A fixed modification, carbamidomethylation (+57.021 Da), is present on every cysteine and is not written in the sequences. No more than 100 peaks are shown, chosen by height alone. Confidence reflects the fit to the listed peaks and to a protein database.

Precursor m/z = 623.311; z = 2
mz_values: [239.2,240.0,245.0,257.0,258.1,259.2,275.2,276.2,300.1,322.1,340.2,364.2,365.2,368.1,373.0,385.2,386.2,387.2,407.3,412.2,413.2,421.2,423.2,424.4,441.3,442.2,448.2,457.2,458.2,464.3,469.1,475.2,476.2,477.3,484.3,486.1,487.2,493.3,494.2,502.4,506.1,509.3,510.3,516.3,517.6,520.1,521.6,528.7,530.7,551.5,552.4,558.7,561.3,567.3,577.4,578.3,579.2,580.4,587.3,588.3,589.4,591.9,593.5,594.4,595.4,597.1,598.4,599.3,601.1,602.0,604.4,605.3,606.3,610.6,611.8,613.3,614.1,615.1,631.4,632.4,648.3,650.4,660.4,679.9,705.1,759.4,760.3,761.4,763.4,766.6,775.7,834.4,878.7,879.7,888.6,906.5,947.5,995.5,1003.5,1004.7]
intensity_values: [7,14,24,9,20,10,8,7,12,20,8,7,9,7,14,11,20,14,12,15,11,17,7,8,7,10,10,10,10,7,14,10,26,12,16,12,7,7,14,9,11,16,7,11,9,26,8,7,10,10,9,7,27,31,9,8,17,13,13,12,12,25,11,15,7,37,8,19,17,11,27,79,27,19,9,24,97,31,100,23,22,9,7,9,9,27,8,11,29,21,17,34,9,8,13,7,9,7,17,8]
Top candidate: EIDEQPLVM[Oxidation]R (very high)
PTMs: oxidation on M9 | Calculated monoisotopic mass: 1244.6071 Da | Bonds covered: 7 of 9 | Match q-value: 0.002 | From protein: Glutamine--fructose-6-phosphate aminotransferase [isomerizing] (glmS, A0A7W0BZ12) | Location: 255-264 | Protein's organism: Thermaerobacillus caldiproteolyticus | Measured neutral mass: 1244.607 Da | Stretches of unproven order: P6-L7, M9-R10
Fragment matches: y5 631.4 | prec-H2O++ 614.1 | b5-H2O 597.1 | y6 759.4 | y5 13C 632.4 | y2 322.1 | y3 421.2 | y8 1003.5 | b4-H2O 469.1 | y7 888.6 | y4-H2O 516.3 | y8 13C 1004.7 | y6 13C 760.3 | b3-H2O 340.2 | b8-H2O 906.5 | y9++ 558.7

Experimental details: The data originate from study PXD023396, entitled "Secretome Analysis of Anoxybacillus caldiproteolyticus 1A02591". The biological source of the sample is Thermaerobacillus caldiproteolyticus. Experimental condition: strain: 1A02591; material: culture supernatant (secretome); medium: casein medium (0.3% casein, 0.2% yeast extract, artificial seawater, pH 7.5); time: 12 h growth at 55°C; extract: TCA/acetone precipitated proteins, trypsin digest; genome: JAEILW000000000. For digestion, trypsin was used. Tandem mass spectra were obtained on LTQ Orbitrap Elite by means of CID fragmentation. Fragment m/z values are accurate only to about 0.5.